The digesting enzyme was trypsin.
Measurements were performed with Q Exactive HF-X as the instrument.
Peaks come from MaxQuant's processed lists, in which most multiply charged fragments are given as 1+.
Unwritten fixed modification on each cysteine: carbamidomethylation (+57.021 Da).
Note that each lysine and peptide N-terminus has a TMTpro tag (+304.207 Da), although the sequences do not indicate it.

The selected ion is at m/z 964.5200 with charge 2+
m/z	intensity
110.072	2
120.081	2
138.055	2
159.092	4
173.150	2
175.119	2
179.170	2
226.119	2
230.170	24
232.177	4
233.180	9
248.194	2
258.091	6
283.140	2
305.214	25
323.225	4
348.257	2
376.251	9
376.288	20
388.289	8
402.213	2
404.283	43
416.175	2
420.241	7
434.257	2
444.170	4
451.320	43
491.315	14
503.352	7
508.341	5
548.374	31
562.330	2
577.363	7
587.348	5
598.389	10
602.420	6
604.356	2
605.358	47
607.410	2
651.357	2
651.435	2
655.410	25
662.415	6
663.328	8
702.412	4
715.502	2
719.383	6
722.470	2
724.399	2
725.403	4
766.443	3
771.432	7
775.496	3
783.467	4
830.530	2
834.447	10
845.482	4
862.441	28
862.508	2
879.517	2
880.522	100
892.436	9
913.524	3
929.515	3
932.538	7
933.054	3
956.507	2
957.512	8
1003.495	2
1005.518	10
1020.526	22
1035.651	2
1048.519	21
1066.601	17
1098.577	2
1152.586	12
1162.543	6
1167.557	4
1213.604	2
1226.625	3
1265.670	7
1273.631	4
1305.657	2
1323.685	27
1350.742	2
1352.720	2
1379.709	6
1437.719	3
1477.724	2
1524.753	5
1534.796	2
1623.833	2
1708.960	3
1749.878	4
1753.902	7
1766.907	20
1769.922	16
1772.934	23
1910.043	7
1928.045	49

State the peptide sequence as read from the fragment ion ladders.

Precursor m/z 964.5200 at 2+ works out to 1927.025 Da neutral mass.

y ions: C-terminus first, starting mass water plus a proton (19.018):
y1 451.320: +432.302 = K(+304.21)
y2 598.389: +147.069 = F
y3 655.410: +57.021 = G
y4 783.467: +128.057 = Q
y5 880.522: +97.055 = P
y6 1066.601: +186.079 = W
y7 1226.625: +160.024 = C(+57.02)
y8 1323.685: +97.060 = P
y9 1437.719: +114.034 = N
y10 1524.753: +87.034 = S
MH+ exceeds the last y ion by 403.28, corresponding to V with the terminal +304.21

b series from the N-terminal end, starting value H+ (1.007):
b1 404.283: +403.276 = V with the terminal +304.21
b2 491.315: +87.032 = S
b3 605.358: +114.043 = N
b4 702.412: +97.054 = P
b5 862.441: +160.029 = C(+57.02)
b6 1048.519: +186.078 = W
b8 1273.631: +225.112 = a mass that would fit P + Q
b10 1477.724: +204.093 = a mass that would fit F + G
From the final b ion to the whole peptide (MH+ minus water): 432.30 = K(+304.21)

The peptide matched here is VSNPCWPQGFK; its mass is calculated as 1927.027 Da.

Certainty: 0.99
Peak identities:
immonium F: 120.08
immonium W: 159.09
internal PQ: 226.12
internal PC: 258.09
internal PQG: 283.14
intact tag: 305.21
a1: 376.29
b1: 404.28
internal PCW: 444.17
y1: 451.32
b2: 491.32
a3: 577.36
b3-18: 587.35
y2: 598.39
b3: 605.36
y3: 655.41
b4: 702.41
y4-17: 766.44
y4: 783.47
a5: 834.45
b5: 862.44
y5: 880.52
a6: 1020.53
b6: 1048.52
y6: 1066.60
y7: 1226.63
b8: 1273.63
y8: 1323.69
y9: 1437.72
b10: 1477.72
y10: 1524.75
prec: 1928.05